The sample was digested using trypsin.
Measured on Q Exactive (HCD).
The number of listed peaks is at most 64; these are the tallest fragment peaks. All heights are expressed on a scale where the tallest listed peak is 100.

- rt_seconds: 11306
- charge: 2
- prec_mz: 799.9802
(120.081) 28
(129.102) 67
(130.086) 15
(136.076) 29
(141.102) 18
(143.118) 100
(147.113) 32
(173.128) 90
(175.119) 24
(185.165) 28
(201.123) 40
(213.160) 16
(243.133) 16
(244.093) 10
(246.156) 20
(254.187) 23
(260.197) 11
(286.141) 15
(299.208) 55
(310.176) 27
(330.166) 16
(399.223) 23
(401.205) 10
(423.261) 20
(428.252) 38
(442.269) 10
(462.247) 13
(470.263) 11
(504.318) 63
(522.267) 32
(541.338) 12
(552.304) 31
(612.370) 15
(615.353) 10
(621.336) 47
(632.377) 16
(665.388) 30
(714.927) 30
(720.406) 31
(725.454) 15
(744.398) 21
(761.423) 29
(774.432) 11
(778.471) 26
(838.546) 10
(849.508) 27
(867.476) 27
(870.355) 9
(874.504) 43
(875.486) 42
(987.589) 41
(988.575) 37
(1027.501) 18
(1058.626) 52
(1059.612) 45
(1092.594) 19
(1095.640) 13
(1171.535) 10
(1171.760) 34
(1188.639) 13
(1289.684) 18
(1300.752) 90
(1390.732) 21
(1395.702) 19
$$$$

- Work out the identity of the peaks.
  y1 +K at 147.113, y2 +I at 260.197, y4 +PF at 504.318, y5 +Q at 632.377, y6 +E at 761.423, y7 +L at 874.504, y8 +L at 987.589, y9 +A at 1058.626, y11 +EL at 1300.752, y12 2+ +K at 714.927, b2 +[Carbamidomethyl]-LK at 299.208, b3 +E at 428.252, b4 +L at 541.338, b5 +A at 612.370, b6 +L at 725.454, b7 +L at 838.546, b9 +EQ at 1095.640, y1-H2O at 129.102, y1-NH3 at 130.086, y5-NH3 at 615.353, y6-NH3 at 744.398, a1 at 143.118, internal EL at 243.133, internal KELA at 442.269, Imm-F at 120.081

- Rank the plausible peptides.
  [Carbamidomethyl]-LKELALLEQPFIK
Reliability: probable

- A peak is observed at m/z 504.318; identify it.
  What appears at m/z 504.318 is y4, namely the last 4 residues (PFIK), charge 1+.

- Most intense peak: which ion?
  Ion: a1. m/z: 143.118. Corresponds to the first residue (L), charge 1+, minus CO.